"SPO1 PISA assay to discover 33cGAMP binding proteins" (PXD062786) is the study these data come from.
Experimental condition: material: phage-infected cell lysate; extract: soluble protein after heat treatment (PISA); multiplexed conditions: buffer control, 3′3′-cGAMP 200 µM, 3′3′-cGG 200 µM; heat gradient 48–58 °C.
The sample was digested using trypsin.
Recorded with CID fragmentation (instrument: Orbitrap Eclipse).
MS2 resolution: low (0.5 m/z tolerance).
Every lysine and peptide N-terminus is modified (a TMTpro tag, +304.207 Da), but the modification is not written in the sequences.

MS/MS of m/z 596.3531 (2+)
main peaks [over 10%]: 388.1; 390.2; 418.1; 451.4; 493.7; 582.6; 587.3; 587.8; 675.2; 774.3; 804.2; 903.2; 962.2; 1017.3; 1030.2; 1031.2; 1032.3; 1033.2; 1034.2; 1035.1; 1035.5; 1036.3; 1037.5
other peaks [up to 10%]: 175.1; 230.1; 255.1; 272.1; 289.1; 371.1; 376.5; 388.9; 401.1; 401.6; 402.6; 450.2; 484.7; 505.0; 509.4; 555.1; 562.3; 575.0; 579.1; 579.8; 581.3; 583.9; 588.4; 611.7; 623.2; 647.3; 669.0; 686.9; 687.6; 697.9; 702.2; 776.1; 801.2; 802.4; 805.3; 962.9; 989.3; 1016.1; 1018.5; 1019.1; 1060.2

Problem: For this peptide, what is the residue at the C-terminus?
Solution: Arginine, i.e. R.

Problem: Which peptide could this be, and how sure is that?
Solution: LSGIEVNR
Confidence: 99%

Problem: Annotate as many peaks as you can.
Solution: 175.1 = y1+; 289.1 = y2+; 371.1 = y3-NH3+; 388.1 = y3+; 390.2 = a1+; 418.1 = b1+; 505.0 = b2+; 562.3 = b3+; 587.3 = prec-H2O++; 647.3 = a4+; 675.2 = b4+; 774.3 = y7+; 804.2 = b5+; 805.3 = b5+ isotope; 903.2 = b6+; 1017.3 = b7+; 1018.5 = b7+ isotope

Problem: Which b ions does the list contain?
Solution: b1, b2, b3, b4, b5, b6 and b7.